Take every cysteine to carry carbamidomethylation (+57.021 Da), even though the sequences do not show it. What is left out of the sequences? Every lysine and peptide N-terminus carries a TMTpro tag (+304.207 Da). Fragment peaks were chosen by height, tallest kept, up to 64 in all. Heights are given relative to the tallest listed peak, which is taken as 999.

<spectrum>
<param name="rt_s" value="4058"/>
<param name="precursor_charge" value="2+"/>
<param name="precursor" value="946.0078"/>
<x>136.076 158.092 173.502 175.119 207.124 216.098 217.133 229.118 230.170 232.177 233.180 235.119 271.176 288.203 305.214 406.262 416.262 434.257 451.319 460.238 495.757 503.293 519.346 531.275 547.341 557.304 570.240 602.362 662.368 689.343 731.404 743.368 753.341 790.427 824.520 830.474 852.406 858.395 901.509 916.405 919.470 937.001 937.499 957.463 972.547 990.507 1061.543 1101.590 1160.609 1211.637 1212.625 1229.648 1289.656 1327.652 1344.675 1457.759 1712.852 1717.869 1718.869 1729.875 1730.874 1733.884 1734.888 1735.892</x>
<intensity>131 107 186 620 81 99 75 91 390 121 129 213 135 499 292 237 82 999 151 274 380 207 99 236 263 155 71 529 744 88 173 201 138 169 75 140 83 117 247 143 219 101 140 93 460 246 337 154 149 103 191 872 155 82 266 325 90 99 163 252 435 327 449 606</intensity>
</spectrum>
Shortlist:
  EIDQEAAVEVSQLR (high)
Precursor mass error: -0.5 ppm
Species: Rattus norvegicus
Neutral mass: 1890.001 Da
Fragment assignments:
175.119: y1
288.203: y2
416.262: y3
503.293: y4
602.362: y5
731.404: y6
830.474: y7
901.509: y8
972.547: y9
1101.590: y10
1229.648: y11
1344.675: y12
1457.759: y13
434.257: b1
547.341: b2
662.368: b3
790.427: b4
919.470: b5
990.507: b6
1061.543: b7
1160.609: b8
1289.656: b9
158.092: y1-NH3
271.176: y2-NH3
1211.637: y11-H2O
1212.625: y11-NH3
1327.652: y12-NH3
406.262: a1
519.346: a2
937.001: parent-H2O++
937.499: parent-NH3++
216.098: internal-SQ
229.118: internal-ID
305.214: whole tag

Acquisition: The sample derives from Rattus norvegicus. Experimental condition: material: whole brain. Protein cleavage by trypsin. The instrument was Orbitrap Fusion, and the fragmentation method was HCD.